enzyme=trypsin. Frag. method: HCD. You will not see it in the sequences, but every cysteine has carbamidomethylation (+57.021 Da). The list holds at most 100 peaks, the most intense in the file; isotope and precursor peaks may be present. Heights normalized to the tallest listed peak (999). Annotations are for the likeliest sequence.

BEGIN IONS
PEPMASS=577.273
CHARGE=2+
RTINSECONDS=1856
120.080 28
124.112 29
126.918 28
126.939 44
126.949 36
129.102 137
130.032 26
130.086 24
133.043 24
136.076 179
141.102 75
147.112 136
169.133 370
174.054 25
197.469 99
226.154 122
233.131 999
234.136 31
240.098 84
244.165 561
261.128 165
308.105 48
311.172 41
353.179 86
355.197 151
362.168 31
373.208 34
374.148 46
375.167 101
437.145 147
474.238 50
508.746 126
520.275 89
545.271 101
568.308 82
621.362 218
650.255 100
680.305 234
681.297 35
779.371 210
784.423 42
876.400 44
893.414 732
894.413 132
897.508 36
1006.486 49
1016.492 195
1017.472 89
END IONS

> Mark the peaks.
mz,ion
147.11,y1 +K
244.17,y2 +P
373.21,y3 +E
520.28,y4 +F
680.31,y5 +C
779.37,y6 +V
893.41,y7 +N
261.13,b2 +M[+15.9949]I
375.17,b3 +N
474.24,b4 +V
129.10,y1-H2O
130.09,y1-NH3
226.15,y2-H2O
355.20,y3-H2O
311.17,b3-CH4SO
233.13,a2
545.27,parent-CH4SO++
308.11,internal-CF
374.15,internal-NVC
437.15,internal-CFE
120.08,imm. F
133.04,imm. C(cam)
234.14,a2 isotope
894.41,y7 isotope

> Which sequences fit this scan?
{"M[+15.9949]INVCFEPK": "high, 99%"}

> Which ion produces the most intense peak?
What appears at m/z 233.131 is a2, namely the first 2 residues (MI), charge 1+, minus CO.

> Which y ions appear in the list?
y1, y2, y3, y4, y5, y6 and y7.